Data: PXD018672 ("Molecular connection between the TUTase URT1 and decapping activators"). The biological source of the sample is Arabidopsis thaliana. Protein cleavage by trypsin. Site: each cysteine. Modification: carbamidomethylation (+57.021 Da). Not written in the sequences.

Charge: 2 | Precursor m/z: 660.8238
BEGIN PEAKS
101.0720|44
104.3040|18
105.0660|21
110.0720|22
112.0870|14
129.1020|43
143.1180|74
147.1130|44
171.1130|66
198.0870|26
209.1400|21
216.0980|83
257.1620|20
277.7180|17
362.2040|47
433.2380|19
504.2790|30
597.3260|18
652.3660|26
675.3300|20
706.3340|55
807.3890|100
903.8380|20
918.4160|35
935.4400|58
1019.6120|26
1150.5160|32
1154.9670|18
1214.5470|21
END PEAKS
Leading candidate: GLSQQTSDAASQK, high, 99%
PTMs: none; Molecular formula: C52H89N17O23; Calculated mass: 1319.6317 Da; Share of listed intensity explained: 75%; Neutral mass: 1319.633 Da; Order taken from the database: G1-L2, S3-Q4, S7-D8, S11-Q12
Fragment matches:
| m/z | ion |
|---|---|
| 807.3890 | y8 |
| 216.0980 | internal SQ |
| 143.1180 | a2 |
| 171.1130 | b2 |
| 935.4400 | y9 |
| 706.3340 | y7 |
| 362.2040 | y3 |
| 101.0720 | immonium Q |
| 147.1130 | y1 |
| 129.1020 | y1-18 |
| 918.4160 | y9-17 |
| 1150.5160 | y11 |
| 504.2790 | y5 |
| 198.0870 | internal SQ-18 |
| 257.1620 | y2-18 |
| 433.2380 | y4 |